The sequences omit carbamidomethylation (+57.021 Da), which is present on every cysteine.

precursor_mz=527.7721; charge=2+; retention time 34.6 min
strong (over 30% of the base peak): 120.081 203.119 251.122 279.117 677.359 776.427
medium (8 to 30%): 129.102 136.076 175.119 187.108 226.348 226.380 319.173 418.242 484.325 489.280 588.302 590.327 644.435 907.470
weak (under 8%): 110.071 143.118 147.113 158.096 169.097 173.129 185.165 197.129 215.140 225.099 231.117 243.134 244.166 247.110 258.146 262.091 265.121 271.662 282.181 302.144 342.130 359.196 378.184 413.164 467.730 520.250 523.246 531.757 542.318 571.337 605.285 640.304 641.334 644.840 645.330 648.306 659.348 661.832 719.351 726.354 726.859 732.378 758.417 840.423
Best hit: FMVSTAVGSR
ID confidence: 99%
Mods: none
Elemental formula: C45H75N13O14S
Calculated monoisotopic mass: 1053.5277 Da
Backbone bonds with an ion: 8 of 9
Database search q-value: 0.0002
Organism: Homo sapiens
Neutral mass: 1053.530 Da
Interpreted peaks: {"y8+": 776.427, "y7+": 677.359, "a2+": 251.122, "b2+": 279.117, "Imm-F": 120.081, "y6+": 590.327, "y5+": 489.280, "y9+": 907.470, "y1+": 175.119, "int VS": 187.108, "y3+": 319.173, "y4+": 418.242, "y8-H2O+": 758.417, "int MV": 231.117, "b3+": 378.184, "y7-H2O+": 659.348, "int VS-H2O": 169.097, "y3-NH3+": 302.144, "int VSTA": 359.196}

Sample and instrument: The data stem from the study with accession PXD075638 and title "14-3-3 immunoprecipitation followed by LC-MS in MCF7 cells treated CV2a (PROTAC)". Derived from Homo sapiens. The sample: strain: MCF7; material: cells; extract: pan-14-3-3 immunoprecipitation. For digestion, trypsin was used. Mass spectrometer Orbitrap Exploris 480, fragmentation HCD.